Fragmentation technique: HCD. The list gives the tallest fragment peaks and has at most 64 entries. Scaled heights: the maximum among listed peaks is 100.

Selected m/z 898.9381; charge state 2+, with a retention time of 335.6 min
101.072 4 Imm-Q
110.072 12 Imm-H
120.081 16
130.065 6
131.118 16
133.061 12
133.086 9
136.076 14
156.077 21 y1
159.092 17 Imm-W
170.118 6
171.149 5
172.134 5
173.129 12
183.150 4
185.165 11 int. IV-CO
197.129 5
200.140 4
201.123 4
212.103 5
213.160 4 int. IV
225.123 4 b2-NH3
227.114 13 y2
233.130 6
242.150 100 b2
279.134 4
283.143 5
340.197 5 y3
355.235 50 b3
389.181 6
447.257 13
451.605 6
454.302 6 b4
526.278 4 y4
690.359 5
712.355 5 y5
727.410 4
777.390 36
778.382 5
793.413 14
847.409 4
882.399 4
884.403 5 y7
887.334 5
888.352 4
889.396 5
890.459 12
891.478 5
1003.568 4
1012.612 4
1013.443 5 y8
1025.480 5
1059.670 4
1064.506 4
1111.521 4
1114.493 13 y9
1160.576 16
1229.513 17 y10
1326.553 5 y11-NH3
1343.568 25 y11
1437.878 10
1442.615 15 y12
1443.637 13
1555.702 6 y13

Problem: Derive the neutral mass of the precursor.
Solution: (m/z − 1.00728) × 2 = 1795.862 Da.

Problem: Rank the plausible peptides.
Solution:
#1 LQIVNN(deam)TEGDWWLAH 0.95

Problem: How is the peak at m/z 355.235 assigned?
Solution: Assignment for m/z 355.235: b3, i.e. the first 3 residues (LQI), charge 1+.

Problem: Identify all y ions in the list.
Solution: y1, y2, y3, y4, y5, y7, y8, y9, y10, y11, y12 and y13.

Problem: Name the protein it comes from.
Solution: Proto-oncogene tyrosine-protein kinase Src (SRC, P12931), residues 111 to 125.

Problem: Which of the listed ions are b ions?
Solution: b2, b3 and b4.